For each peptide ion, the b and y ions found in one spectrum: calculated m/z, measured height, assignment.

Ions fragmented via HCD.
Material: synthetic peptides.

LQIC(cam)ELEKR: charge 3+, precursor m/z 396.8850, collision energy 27
175.119,23% <y(1)+>
242.150,30% <b(2)+>
273.174,3% <y(4)++>
303.214,18% <y(2)+>
337.695,2% <y(5)++>
355.234,1% <b(3)+>
417.711,70% <y(6)++>
432.257,19% <y(3)+>
474.253,100% <y(7)++>
515.265,1% <b(4)+>
538.282,24% <y(8)++>
545.341,26% <y(4)+>
674.383,44% <y(5)+>
834.414,48% <y(6)+>
947.498,2% <y(7)+>

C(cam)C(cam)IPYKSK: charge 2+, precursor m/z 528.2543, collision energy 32
147.113,15% <y(1)+>
234.145,26% <y(2)+>
311.682,5% <y(5)++>
321.069,61% <b(2)+>
362.240,13% <y(3)+>
434.153,20% <b(3)+>
525.303,7% <y(4)+>
622.356,100% <y(5)+>
735.440,31% <y(6)+>
895.471,5% <y(7)+>
909.396,3% <b(7)+>

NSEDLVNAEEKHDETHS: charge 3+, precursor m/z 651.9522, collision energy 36
106.050,4% <y(1)+>
202.082,100% <b(2)+>
243.109,93% <y(2)+>
331.125,28% <b(3)+>
344.156,43% <y(3)+>
363.146,11% <y(6)++>
427.194,19% <y(7)++>
446.152,18% <b(4)+>
473.199,31% <y(4)+>
491.715,10% <y(8)++>
556.236,20% <y(9)++>
588.226,57% <y(5)+>
591.755,38% <y(10)++>
648.776,90% <y(11)++>
698.310,62% <y(12)++>
725.285,95% <y(6)+>
741.329,8% <b(13)++>
754.852,19% <y(13)++>
812.366,46% <y(14)++>
853.380,40% <y(7)+>
876.887,10% <y(15)++>
920.403,7% <y(16)++>
982.422,34% <y(8)+>
1111.465,40% <y(9)+>
1182.502,30% <y(10)+>
1296.545,57% <y(11)+>
1395.614,12% <y(12)+>